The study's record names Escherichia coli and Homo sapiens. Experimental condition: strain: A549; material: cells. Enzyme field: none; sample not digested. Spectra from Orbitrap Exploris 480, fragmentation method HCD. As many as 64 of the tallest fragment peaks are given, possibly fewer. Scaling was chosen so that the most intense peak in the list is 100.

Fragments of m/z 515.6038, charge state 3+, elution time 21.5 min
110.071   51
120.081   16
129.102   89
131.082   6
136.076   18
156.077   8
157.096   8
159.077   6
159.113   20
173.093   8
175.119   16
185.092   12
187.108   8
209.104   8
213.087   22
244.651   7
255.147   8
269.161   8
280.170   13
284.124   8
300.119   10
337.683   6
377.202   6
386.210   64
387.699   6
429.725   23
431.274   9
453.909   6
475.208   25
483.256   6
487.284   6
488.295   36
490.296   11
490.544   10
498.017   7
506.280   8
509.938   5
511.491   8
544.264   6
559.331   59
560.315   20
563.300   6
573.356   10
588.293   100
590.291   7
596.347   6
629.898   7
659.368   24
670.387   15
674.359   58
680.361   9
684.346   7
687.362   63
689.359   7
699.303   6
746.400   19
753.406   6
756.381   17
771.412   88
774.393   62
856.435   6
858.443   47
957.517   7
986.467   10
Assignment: RNCTIVSPDAGGAKR
P(correct): 99%
Modified residues: none | Formula: C62H109N23O21S | Precursor mass error: +0.4 ppm | Cleavages seen: 9 of 14 | Species: Homo sapiens | Measured neutral mass: 1543.790 Da
Peak annotations:
mz,ion
157.096,internal SP-CO
159.113,internal VS-CO
175.119,y1
185.092,internal SP
187.108,internal VS
213.087,internal PD
244.651,y5 2+
280.170,y6 2+
284.124,internal PDA
300.119,internal SPD
337.683,y7 2+
377.202,y8-H2O 2+
386.210,y8 2+
387.699,b7 2+
429.725,y9 2+
431.274,y4
475.208,b4
488.295,y5
559.331,y6
588.293,b5
659.368,a6
674.359,y7
687.362,b6
746.400,a7
753.406,y8-H2O
756.381,b7-H2O
771.412,y8
774.393,b7
858.443,y9
957.517,y10
986.467,b9